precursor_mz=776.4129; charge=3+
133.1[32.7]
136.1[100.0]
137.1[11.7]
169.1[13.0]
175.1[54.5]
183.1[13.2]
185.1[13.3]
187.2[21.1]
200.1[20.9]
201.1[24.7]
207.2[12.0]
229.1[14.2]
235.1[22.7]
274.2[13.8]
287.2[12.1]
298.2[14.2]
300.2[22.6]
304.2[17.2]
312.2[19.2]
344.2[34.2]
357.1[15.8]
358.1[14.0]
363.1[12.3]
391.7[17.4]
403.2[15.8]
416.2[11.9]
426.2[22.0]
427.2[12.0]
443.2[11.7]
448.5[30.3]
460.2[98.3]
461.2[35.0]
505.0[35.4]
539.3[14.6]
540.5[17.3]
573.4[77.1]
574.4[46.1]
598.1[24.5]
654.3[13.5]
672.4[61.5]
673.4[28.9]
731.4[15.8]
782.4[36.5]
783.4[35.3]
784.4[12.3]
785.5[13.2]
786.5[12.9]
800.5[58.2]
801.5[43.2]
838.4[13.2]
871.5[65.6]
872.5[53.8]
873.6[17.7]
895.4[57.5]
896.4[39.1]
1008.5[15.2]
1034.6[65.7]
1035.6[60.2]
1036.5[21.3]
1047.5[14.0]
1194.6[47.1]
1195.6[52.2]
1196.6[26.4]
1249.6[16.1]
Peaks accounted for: 175.1 = y1 +R, 304.2 = y2 +E, 403.2 = y3 +V, 460.2 = y4 +G, 573.4 = y5 +L, 672.4 = y6 +V, 800.5 = y7 +Q, 871.5 = y8 +A, 1034.6 = y9 +Y, 169.1 = b2 +AP, 357.1 = b4 +ST, 654.3 = b7 +PAE, 782.4 = b8 +Q, 895.4 = b9 +I, 1008.5 = b10 +L, 540.5 = b11^2 +A, 1194.6 = b12 +D, 598.1 = b12^2, 443.2 = y4-NH3, 287.2 = y2-NH3 or y5^2, 136.1 = Imm-Y, 461.2 = y4 13C, 673.4 = y6 13C, 896.4 = b9 13C
Sequence: APSTPAEQILADVYAQVLGVER (confidence 99%)
Formula: C103H167N27O34; Monoisotopic mass: 2326.2169 Da; Precursor error: -0.0 ppm; Matched intensity: 52%; Bond coverage: 17 of 21; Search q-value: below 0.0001; Protein: Linear gramicidin synthetase subunit D (mps2, Q3L891)

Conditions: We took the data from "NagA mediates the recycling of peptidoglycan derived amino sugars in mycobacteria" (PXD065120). Origin (species): Mycolicibacterium smegmatis. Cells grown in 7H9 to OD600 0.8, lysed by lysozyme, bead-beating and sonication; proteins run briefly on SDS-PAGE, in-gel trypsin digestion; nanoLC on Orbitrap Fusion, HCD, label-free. Sample details: material: whole cells; medium: Middlebrook 7H9; time: mid-exponential phase (OD600 0.8); genotype: wild type. Proteins were proteolysed with trypsin. Source instrument: Orbitrap Fusion. Fragments were measured at unit resolution, so match them within 0.5 m/z.